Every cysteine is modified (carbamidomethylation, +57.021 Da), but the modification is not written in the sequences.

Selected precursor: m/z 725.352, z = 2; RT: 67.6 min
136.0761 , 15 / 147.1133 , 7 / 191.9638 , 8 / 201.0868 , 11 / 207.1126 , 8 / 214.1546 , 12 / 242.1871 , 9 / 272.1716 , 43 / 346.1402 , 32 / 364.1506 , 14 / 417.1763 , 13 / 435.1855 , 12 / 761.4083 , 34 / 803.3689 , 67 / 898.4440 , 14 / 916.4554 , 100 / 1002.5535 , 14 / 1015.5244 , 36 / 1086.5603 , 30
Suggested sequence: EAYAVLSWEEPR [confident]
Modifications: none | Elemental formula: C66H96N16O21 | Calculated monoisotopic mass: 1448.6936 Da | From protein: Myomesin-3 (Myom3, A2ABU4) | Protein positions: 515-526 | Protein's organism: Mus musculus
Annotated peaks:
* 136.0761 = immonium Y
* 201.0868 = b2
* 272.1716 = y2
* 346.1402 = b3-H2O
* 364.1506 = b3
* 417.1763 = b4-H2O
* 435.1855 = b4
* 803.3689 = y6
* 898.4440 = y7-H2O
* 916.4554 = y7
* 1015.5244 = y8
* 1086.5603 = y9

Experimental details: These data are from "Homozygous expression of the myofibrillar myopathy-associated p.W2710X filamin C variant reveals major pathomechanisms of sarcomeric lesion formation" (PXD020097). Sample origin: Mus musculus. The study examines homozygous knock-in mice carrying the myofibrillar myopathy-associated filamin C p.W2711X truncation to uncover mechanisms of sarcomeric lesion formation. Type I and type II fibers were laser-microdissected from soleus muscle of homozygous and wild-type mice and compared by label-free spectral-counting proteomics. Sample conditions: material: soleus muscle fiber sarcoplasm, laser-microdissected; extract: tryptic digest. Peptides were produced with trypsin as the protease. For these measurements the instrument was Q Exactive.